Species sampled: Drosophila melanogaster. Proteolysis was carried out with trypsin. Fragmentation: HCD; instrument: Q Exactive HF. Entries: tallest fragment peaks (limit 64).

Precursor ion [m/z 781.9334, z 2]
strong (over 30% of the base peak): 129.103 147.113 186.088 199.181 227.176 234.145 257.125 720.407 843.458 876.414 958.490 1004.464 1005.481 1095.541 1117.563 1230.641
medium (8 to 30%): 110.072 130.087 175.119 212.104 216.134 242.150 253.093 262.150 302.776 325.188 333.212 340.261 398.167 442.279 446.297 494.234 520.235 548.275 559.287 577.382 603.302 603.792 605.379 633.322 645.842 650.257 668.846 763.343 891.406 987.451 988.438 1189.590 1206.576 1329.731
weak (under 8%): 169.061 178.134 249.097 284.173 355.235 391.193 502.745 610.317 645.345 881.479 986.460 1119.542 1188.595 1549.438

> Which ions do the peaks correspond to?
ion	m/z
y1	147.113
y2	234.145
y3	333.212
y4	446.297
y8	843.458
y9	958.490
y10	1095.541
y10++	548.275
y12++	668.846
b2	227.176
b3	340.261
b5	605.379
b6	720.407
b10	1117.563
b10++	559.287
b11	1230.641
b12	1329.731
y1-H2O	129.103
y1-NH3	130.087
y2-H2O	216.134
y11-NH3	1206.576
y11-H2O++	603.302
y11-NH3++	603.792
a2	199.181
a5	577.382
int. NA	186.088
int. PN	212.104
int. LQ	242.150
int. HD	253.093
int. LLQ	355.235
int. DPNA	398.167
int. LQHD	494.234
int. PNADIV	610.317
imm. H	110.072

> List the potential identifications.
* LLLQHDPNADIVSK - almost certain

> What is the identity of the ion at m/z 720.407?
m/z 720.407, ion b6, the first 6 residues (LLLQHD), charge 1+.

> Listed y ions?
y1, y2, y3, y4, y8, y9, y10 and y12.